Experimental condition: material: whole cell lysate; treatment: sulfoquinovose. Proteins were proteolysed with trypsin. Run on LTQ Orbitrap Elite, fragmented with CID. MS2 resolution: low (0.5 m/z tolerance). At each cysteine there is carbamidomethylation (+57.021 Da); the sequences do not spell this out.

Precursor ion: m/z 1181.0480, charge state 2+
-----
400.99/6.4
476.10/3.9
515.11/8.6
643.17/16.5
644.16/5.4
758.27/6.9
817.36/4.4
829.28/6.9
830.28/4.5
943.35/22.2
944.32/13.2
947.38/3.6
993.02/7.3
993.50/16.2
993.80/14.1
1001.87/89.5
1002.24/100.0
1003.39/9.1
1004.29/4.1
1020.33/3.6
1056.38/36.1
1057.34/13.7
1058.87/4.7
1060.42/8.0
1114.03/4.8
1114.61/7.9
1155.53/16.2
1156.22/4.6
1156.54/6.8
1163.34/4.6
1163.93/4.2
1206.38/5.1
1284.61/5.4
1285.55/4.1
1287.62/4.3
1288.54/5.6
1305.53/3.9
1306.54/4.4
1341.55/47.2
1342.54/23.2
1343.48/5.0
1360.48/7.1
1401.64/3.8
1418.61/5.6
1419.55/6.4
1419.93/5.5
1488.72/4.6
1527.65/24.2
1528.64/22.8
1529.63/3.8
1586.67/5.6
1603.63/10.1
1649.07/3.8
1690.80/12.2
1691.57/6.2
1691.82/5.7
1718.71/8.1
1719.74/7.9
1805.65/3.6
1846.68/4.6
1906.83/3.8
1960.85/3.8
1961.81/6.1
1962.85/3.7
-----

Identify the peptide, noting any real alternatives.
MGGIPTNYWGEVLNADGANPER, very strong

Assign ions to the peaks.
515.11 = y4; 643.17 = y6 or a7; 758.27 = y7; 817.36 = b8-NH3; 829.28 = y8; 830.28 = y8 iso1; 943.35 = y9; 944.32 = y9 iso1; 1001.87 = y18^2+; 1020.33 = b9; 1056.38 = y10; 1057.34 = y10 iso1; 1060.42 = b10-NH3; 1155.53 = y11; 1206.38 = b11; 1284.61 = y12; 1285.55 = y12 iso1; 1287.62 = b12-H2O; 1288.54 = b12-NH3; 1305.53 = b12; 1341.55 = y13; 1342.54 = y13 iso1; 1401.64 = b13-NH3; 1418.61 = b13; 1527.65 = y14; 1528.64 = y14 iso1; 1586.67 = b15-NH3; 1603.63 = b15; 1690.80 = y15; 1718.71 = b16; 1719.74 = b16 iso1; 1846.68 = b18; 1960.85 = b19